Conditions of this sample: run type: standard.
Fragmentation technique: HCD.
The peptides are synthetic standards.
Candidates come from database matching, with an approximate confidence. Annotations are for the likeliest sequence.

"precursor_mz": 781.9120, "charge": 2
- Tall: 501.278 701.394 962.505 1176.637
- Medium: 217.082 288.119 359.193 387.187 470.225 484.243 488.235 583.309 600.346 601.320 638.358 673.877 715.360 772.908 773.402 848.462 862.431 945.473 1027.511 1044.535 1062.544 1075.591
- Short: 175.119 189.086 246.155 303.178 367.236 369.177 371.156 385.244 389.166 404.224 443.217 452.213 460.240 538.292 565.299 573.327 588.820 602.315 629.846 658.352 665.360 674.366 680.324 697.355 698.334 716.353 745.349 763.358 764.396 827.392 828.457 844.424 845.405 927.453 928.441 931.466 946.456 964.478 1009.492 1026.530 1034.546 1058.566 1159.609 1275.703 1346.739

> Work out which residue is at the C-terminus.
It is arginine (R).

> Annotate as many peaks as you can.
175.12 (y1) | 246.16 (y2) | 303.18 (y3) | 404.22 (y4) | 501.28 (y5) | 600.35 (y6) | 701.39 (y7) | 848.46 (y8) | 962.51 (y9) | 1075.59 (y10) | 1176.64 (y11) | 588.82 (y11^2+) | 1275.70 (y12) | 638.36 (y12^2+) | 1346.74 (y13) | 673.88 (y13^2+) | 217.08 (b2) | 288.12 (b3) | 387.19 (b4) | 488.24 (b5) | 601.32 (b6) | 715.36 (b7) | 862.43 (b8) | 1062.54 (b10) | 1159.61 (b11) | 1058.57 (y10-NH3) | 629.85 (y12-NH3^2+) | 665.36 (y13-NH3^2+) | 369.18 (b4-H2O) | 470.23 (b5-H2O) | 583.31 (b6-H2O) | 697.36 (b7-H2O) | 698.33 (b7-NH3) | 844.42 (b8-H2O) | 845.41 (b8-NH3) | 945.47 (b9-H2O) | 946.46 (b9-NH3) | 1044.54 (b10-H2O) | 189.09 (a2) | 359.19 (a4) | 460.24 (a5) | 573.33 (a6) | 1034.55 (a10) | 772.91 (p-H2O^2+) | 773.40 (p-NH3^2+) | 385.24 (int AVTL)

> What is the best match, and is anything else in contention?
SEAVTLNFTVPTGAR, 99%